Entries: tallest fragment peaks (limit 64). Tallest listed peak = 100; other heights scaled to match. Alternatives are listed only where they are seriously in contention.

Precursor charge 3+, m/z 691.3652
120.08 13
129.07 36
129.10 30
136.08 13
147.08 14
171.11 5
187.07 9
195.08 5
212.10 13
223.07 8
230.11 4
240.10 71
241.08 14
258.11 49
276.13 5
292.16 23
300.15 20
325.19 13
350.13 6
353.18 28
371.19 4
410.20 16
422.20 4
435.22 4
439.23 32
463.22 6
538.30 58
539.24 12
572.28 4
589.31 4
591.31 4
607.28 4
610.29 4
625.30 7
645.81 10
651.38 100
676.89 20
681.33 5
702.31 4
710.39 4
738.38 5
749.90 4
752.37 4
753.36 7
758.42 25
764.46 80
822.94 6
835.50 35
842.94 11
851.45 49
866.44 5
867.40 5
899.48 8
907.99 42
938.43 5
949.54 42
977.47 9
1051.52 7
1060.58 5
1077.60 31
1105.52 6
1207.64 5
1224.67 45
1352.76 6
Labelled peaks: 651.38 y5; 764.46 y6; 240.10 b2-H2O; 538.30 y4; 258.11 b2; 851.45 y14^2; 1224.67 y10; 949.54 y8; 907.99 y15^2; 835.50 y7; 439.23 y3; 1077.60 y9; 353.18 b3-H2O; 758.42 y12^2; 292.16 int YK; 300.15 int LGE; 676.89 y11^2; 410.20 b4-H2O; 241.08 b2-NH3; 120.08 immonium F; 136.08 immonium Y; 539.24 b5-H2O; 842.94 y14-NH3^2; 645.81 b11-H2O^2; 977.47 b8-H2O; 187.07 int GE; 899.48 y15-NH3^2; 1352.76 y11; 1105.52 b9-H2O; 350.13 int GEY; 822.94 y13^2; 463.22 int LGEY; 1060.58 y9-NH3; 171.11 int LG; 1207.64 y10-NH3; 276.13 int FQ; 702.31 b6-H2O; 610.29 b10-H2O^2; 371.19 b3; 749.90 y12-NH3^2; 422.20 y3-NH3; 230.11 a2
Peptide: EQLGEYKFQNALLVRYT [secure]
PTMs: none
Monoisotopic mass: 2071.0738 Da
Mass error: -0.0 ppm
Backbone bonds with an ion: 13 of 16
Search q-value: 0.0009
Source protein: Albumin (ALB, P02768)
Position in protein: 420-436
Observed mass: 2071.074 Da
Order not shown by the fragments: E1-Q2, R15-T17

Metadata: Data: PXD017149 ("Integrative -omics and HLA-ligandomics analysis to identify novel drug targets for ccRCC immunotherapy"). The sample derives from Homo sapiens. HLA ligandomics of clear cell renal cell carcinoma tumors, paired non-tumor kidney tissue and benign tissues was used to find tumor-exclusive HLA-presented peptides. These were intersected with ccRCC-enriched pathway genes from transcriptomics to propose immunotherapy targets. Recorded for this sample: material: tumor tissue; clinical group: clear cell renal cell carcinoma; extract: HLA class II peptides (Tü39 and L243 immunoprecipitation). Which protease was used? None; the peptides were measured undigested. Acquisition: HCD on LTQ Orbitrap.